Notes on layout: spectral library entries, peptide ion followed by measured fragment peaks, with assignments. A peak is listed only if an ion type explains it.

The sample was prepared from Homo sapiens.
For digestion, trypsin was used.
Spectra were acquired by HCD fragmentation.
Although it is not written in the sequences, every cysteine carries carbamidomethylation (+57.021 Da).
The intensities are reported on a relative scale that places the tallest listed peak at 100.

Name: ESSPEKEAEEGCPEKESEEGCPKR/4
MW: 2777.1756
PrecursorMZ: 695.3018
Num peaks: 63
133.043 27 imm. C(cam)
175.119 27 y1
189.087 12 a2
199.071 17 b2-H2O
199.108 13 internal PE-CO
200.637 8 y3^2+
201.087 7 internal EA
217.082 7 b2
226.155 8 internal PK
227.103 25 internal PE
241.083 5 internal EE-H2O
259.092 9 internal EE
286.103 10 b3-H2O
309.163 16 y5^2+
355.198 23 internal PEK
364.679 9 y6-H2O^2+
373.684 9 y6^2+
383.239 6 y3-NH3
400.266 78 y3
482.561 30 y12^3+
484.240 14 internal PEKE
535.905 8 y13^3+
560.297 9 y4
571.271 5 internal PEKES
610.290 34 y10^2+
617.318 36 y5
641.280 11 b6-NH3
665.805 6 y11-H2O^2+
666.308 6 y11-H2O^2+ iso1
674.812 12 y11^2+
684.322 8 internal PEKEAE
690.799 14 prec-H2O^4+
691.047 11 prec-NH3^4+
691.298 16 prec-NH3^4+ iso1
714.332 8 y12-H2O^2+
714.831 9 y12-NH3^2+
723.337 100 y12^2+
746.359 18 y6
750.328 12 y19^3+
769.335 15 b7-H2O
803.351 10 y13^2+
825.695 24 y21^3+
831.862 24 y14^2+
840.375 12 b8-H2O
854.707 12 y22^3+
858.384 5 b8
875.400 9 y7
887.385 5 y15-H2O^2+
887.875 6 y15-NH3^2+
896.383 13 y15^2+
960.904 7 y16^2+
962.435 27 y8
969.417 11 b9-H2O
987.424 7 b9
996.423 14 y17^2+
1060.948 6 y18^2+
1061.448 9 y18^2+ iso1
1091.478 27 y9
1124.984 5 y19^2+
1125.496 10 y19^2+ iso1
1155.476 5 b11-H2O
1219.573 10 y10
1445.660 9 y12
Confidence in the match: almost certain, 99%

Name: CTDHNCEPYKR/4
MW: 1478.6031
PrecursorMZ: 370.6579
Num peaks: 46
102.056 48 imm. E
110.072 58 imm. H
112.088 6 imm. R-NH3
133.043 46 a1
136.076 27 imm. Y
175.120 49 y1
225.099 10 internal DH-CO
233.129 10 internal PY-CO
234.090 5 a2
252.111 5 internal HN
253.094 15 internal DH
261.124 5 internal PY
262.086 9 b2
275.081 7 internal NC
282.169 79 y4^2+
286.187 7 y2-NH3
290.082 4 internal CE
303.215 34 y2
314.611 5 b5^2+
336.131 3 internal TDH-H2O
337.686 14 y5-H2O^2+
354.141 4 internal TDH
366.157 5 prec-H2O^4+
367.137 4 internal DHN
368.507 33 y8^3+
406.850 37 y9^3+
418.193 3 y6-NH3^2+
426.707 13 y6^2+
440.532 14 y10^3+
466.279 45 y3
475.217 8 y7-NH3^2+
483.729 25 y7^2+
527.172 5 internal DHNC
543.745 4 y8-NH3^2+
546.307 6 y4-NH3
552.259 16 y8^2+
563.332 100 y4
601.258 3 y9-NH3^2+
609.773 6 y9^2+
610.200 4 b5-H2O
611.191 10 b5-NH3
628.217 9 b5
674.362 4 y5-H2O
692.374 10 y5
771.223 5 b6-NH3
966.449 5 y7
Confidence in the match: almost certain, 99%